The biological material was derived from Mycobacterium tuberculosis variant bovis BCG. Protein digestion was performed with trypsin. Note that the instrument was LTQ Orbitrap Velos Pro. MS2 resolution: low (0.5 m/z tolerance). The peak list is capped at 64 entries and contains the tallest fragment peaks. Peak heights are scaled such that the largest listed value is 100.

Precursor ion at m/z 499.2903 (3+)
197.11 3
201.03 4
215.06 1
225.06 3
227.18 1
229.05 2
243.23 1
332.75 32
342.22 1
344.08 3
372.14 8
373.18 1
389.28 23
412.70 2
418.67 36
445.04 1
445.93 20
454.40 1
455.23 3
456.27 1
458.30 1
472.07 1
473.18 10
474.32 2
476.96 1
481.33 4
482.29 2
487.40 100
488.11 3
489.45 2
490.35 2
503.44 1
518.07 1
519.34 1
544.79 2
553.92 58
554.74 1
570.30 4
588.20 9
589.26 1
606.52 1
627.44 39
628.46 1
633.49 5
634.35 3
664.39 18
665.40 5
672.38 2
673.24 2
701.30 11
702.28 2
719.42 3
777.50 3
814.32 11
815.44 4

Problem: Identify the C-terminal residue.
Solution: K = lysine.

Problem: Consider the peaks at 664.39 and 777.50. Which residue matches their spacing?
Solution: Delta = 113.11; match: leucine or isoleucine (L/I) (residue mass 113.08).

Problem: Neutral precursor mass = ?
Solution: 1494.849 Da, from (m/z − 1.00728) × 3.

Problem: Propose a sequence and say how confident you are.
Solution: ELFTDILPAHIVK [0.99]

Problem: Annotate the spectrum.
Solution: 553.92 (y_10++), 627.44 (y_11++), 418.67 (y_11+++), 332.75 (y_6++), 389.28 (y_7++), 445.93 (y_8++), 664.39 (y_6), 701.30 (b_6-H2O), 814.32 (b_7-H2O), 473.18 (b_4-H2O), 588.20 (b_5-H2O), 372.14 (b_3-H2O), 665.40 (y_6 13C), 815.44 (b_7-H2O 13C), 719.42 (b_6), 225.06 (b_2-H2O), 777.50 (y_7), 702.28 (b_6-H2O 13C), 474.32 (b_4-H2O 13C), 373.18 (b_3-H2O 13C), 589.26 (b_5-H2O 13C)

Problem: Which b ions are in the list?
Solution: b6.

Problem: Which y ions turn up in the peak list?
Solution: y6, y7, y8, y10 and y11.